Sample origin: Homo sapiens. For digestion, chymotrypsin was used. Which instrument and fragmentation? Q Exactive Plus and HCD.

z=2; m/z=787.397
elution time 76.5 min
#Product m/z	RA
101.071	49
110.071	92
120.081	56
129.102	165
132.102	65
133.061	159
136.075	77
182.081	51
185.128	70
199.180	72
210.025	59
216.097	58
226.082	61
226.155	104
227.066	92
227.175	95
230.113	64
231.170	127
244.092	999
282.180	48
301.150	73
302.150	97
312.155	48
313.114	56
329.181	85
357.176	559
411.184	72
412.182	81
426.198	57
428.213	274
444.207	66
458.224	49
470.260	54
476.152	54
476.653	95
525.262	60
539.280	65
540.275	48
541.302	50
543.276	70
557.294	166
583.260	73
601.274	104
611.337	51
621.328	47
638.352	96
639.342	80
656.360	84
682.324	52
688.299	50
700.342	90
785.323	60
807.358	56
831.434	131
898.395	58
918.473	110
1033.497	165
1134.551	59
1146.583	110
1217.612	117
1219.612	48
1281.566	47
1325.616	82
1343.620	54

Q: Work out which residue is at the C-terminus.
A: L/I (leucine or isoleucine).

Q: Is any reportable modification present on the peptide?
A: Yes, it is modified: carbamidomethylation on C11.

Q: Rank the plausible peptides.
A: DQLALDSPKGC[+57.0215]GTVL (near certain)

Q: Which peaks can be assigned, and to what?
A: 132.102 y1 | 231.170 y2 | 831.434 y8 | 918.473 y9 | 1033.497 y10 | 1146.583 y11 | 1217.612 y12 | 244.092 b2 | 357.176 b3 | 428.213 b4 | 541.302 b5 | 1343.620 b13 | 226.082 b2-H2O | 227.066 b2-NH3 | 411.184 b4-NH3 | 1325.616 b13-H2O | 216.097 a2 | 329.181 a3 | 185.128 internal LA | 226.155 internal PK | 601.274 internal PKGC[+57.0215]GT | 101.071 Imm-Q

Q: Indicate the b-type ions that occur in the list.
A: b2, b3, b4, b5 and b13.